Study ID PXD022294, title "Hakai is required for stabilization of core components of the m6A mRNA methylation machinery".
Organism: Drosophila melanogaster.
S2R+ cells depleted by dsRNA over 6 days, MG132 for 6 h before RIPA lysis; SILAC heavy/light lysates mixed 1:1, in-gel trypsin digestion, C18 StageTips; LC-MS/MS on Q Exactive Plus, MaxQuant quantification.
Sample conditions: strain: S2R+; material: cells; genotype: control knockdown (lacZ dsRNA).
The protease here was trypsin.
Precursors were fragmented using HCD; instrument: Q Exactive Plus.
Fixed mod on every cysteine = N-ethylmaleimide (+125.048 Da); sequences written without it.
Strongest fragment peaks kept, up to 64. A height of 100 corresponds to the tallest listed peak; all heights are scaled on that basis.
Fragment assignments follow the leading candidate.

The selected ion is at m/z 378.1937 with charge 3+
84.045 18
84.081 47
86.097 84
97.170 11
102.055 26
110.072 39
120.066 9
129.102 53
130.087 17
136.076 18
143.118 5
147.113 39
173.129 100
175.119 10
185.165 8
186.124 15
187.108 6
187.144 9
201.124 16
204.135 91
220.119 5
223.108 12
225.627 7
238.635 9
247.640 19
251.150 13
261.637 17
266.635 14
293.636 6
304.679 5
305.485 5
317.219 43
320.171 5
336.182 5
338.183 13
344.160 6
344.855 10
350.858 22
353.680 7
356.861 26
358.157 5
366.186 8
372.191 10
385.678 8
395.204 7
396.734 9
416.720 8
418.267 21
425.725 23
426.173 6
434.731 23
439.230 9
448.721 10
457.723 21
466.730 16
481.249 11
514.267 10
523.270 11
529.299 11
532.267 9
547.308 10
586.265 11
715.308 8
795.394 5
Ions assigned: y1 +K at 147.113, y2 +G at 204.135, y3 +I at 317.219, y4 +T at 418.267, y5 +E at 547.308, y7 +TM(+15.99) at 795.394, y8(2+) +H at 466.730, y9(2+) +L at 523.270, b2 +SL at 201.124, b3 +H at 338.183, b4 +T at 439.230, b4(2+) at 220.119, b5 +M(+15.99) at 586.265, b5(2+) at 293.636, b6 +E at 715.308, b6(2+) at 358.157, y1-H2O at 129.102, y1-NH3 at 130.087, y2-H2O at 186.124, y2-NH3 at 187.108, y5-H2O at 529.299, y8-CH4SO(2+) at 434.731, y8-H2O(2+) at 457.723, y9-H2O(2+) at 514.267, b3-H2O at 320.171, a2 at 173.129, parent-CH4SO(3+) at 356.861, parent-H2O(3+) at 372.191, LH internal at 251.150, immonium E-H2O at 84.045, immonium K-NH3 at 84.081, immonium L/I at 86.097, immonium E at 102.055, immonium H at 110.072
Proposed peptide: SLHTM(+15.99)ETIGK
Confidence: 99%
PTMs: oxidation on M5
Chemical formula: C47H81N13O17S
Calculated monoisotopic mass: 1131.5594 Da
Precursor error: -0.1 ppm
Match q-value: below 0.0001
Protein match: Proteasome-associated protein ECM29 homolog (CG8858, Q9V677)
Protein positions: 1361-1370
Organism: Drosophila melanogaster
Residues whose order the peaks leave open: none